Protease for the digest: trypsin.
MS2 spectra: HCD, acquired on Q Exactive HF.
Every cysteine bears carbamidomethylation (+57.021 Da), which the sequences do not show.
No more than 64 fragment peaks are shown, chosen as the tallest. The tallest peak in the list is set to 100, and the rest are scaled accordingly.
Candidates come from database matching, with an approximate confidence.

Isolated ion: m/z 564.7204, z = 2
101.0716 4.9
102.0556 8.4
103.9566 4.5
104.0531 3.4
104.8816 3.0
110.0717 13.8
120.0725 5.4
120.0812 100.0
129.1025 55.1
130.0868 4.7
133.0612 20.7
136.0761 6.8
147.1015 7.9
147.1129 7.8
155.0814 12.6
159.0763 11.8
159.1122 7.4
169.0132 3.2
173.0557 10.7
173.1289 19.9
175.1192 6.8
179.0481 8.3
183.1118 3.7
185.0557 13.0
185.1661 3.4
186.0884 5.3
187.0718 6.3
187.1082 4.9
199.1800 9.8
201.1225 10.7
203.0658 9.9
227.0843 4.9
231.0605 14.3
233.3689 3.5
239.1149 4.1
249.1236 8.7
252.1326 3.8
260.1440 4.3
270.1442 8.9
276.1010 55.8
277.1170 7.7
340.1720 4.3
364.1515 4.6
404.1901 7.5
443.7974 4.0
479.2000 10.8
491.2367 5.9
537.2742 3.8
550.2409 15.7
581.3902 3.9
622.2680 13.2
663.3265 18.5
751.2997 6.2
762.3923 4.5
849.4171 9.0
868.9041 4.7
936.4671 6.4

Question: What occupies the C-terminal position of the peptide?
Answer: C, that is, cysteine.

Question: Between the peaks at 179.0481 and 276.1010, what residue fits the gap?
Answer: gap=97.0529; residue=proline (P); residue mass=97.0528

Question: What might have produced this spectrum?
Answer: DDFESMKPC
Probability correct: 99%
Other contenders: none

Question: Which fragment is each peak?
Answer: immonium E at 102.0556, immonium M at 104.0531, immonium F at 120.0812, y1 at 179.0481, a2 at 203.0658, b2 at 231.0605, y2 at 276.1010, int. FES at 364.1515, y5 at 622.2680

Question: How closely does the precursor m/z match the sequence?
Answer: Error in ppm: -0.1 (calculated m/z 564.7204).